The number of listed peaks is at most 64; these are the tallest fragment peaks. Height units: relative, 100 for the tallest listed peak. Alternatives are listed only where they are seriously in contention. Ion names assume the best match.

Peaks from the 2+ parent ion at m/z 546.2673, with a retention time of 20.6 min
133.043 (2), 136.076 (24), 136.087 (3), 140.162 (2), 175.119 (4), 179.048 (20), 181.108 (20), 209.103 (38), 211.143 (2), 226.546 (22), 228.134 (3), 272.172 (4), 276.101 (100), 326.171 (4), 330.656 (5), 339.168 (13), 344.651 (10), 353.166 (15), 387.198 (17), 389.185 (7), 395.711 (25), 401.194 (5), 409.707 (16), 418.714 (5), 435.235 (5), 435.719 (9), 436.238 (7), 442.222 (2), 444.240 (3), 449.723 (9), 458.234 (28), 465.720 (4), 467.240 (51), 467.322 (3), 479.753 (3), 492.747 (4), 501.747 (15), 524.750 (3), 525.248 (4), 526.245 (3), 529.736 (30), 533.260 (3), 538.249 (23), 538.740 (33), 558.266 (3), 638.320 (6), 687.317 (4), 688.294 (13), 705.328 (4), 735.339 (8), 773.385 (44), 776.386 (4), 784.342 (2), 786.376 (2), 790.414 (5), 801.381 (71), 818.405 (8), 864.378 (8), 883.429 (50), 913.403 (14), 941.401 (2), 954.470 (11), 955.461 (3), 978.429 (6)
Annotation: y1 +R at 175.119, y4 +YYG at 558.266, y5 +E at 687.317, y6 +V at 786.376, y7 +P at 883.429, y7^2 at 442.222, y8 +A at 954.470, b2 +HA at 209.103, a2 at 181.108, Y immonium at 136.076
Match: HAPVEYYGR, 99%
Modified residues: none | Molecular formula: C50H70N14O14 | Share of listed intensity explained: 18% | Cleavages seen: 6 of 8 | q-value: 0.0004 | Protein: 3-methyl-2-oxobutanoate dehydrogenase subunit VorB (CBS1_01015, A0ABX5QPV0) | Residues: 324-332 | Protein's organism: Fervidobacterium changbaicum | Neutral mass: 1090.520 Da | Termini: one end was not made by the enzyme | Stretches of unproven order: Y6-G8

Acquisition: Biological source: Fervidobacterium changbaicum. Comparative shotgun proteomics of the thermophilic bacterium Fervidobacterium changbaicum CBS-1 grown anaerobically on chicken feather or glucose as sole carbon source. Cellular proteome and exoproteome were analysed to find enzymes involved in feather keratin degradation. The sample: strain: CBS-1; genome: CP026721. Protease: trypsin. Spectra were acquired on Orbitrap Exploris 480.